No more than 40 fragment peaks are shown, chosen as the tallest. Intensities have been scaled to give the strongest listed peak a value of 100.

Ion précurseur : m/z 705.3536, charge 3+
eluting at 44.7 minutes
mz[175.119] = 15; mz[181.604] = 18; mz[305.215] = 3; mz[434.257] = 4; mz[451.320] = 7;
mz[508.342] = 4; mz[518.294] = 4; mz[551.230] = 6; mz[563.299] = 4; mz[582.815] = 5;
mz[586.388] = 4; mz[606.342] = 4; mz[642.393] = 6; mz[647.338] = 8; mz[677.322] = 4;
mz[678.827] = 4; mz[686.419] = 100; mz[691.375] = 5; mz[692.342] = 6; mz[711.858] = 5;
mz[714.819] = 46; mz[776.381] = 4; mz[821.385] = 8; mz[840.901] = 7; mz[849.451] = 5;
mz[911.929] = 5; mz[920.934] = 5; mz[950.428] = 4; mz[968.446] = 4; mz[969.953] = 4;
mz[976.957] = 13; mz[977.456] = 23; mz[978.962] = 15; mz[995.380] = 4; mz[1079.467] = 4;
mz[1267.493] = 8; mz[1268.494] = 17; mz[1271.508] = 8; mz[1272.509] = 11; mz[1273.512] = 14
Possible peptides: unknown

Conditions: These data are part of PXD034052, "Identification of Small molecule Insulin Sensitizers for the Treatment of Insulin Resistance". Sample source (organism): Mus musculus. The digesting enzyme was trypsin. Fragment spectra were generated by HCD and measured on Orbitrap Eclipse.